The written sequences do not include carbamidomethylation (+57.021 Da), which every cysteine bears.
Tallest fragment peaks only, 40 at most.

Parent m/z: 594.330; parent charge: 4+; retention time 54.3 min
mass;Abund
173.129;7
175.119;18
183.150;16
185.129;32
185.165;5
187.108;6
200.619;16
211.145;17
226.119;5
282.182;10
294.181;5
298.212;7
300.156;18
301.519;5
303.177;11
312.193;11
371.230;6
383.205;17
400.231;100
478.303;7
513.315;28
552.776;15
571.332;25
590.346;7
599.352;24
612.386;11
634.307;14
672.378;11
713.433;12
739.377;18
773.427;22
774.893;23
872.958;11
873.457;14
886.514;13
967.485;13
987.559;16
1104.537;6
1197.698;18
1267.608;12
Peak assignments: 175.12 -> y1 +R | 303.18 -> y3 +GA | 400.23 -> y4 +P | 200.62 -> y4^2 | 513.32 -> y5 +L | 612.39 -> y6 +V | 713.43 -> y7 +T | 967.49 -> b10 | 1104.54 -> b11 +H | 552.78 -> b11^2 | 1267.61 -> b12 +Y | 634.31 -> b12^2 | 739.38 -> b14^2 +PL | 774.89 -> b15^2 +A | 383.21 -> y4-17 | 872.96 -> b17-18^2 | 173.13 -> a2 | 183.15 -> PL-28 internal | 211.15 -> PL internal | 226.12 -> PGA internal | 282.18 -> PLA internal | 873.46 -> b17-18^2+i
Possible identities:
1) VTGSHISDAVHYPLALTVLPGAR [99%]
Modifications: none
Molecular formula: C107H172N30O31
Theoretical neutral mass: 2373.2805 Da
Bonds covered: 11 of 22
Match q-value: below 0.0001
Likely also present: ALLADVPLTLTTPGGGKR, charge 3, m/z 594.02; its peaks: 185.13 -> b2 | 298.21 -> b3 | 571.33 -> y6 | 672.38 -> y7 | 773.43 -> y8 | 886.51 -> y9 | 987.56 -> y10 | 1197.70 -> y12

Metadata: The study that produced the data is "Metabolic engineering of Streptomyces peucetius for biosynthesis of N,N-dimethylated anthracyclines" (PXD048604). Biological source: Streptomyces peucetius subsp. caesius. Protein cleavage by trypsin. Run on Q Exactive HF, fragmented with HCD.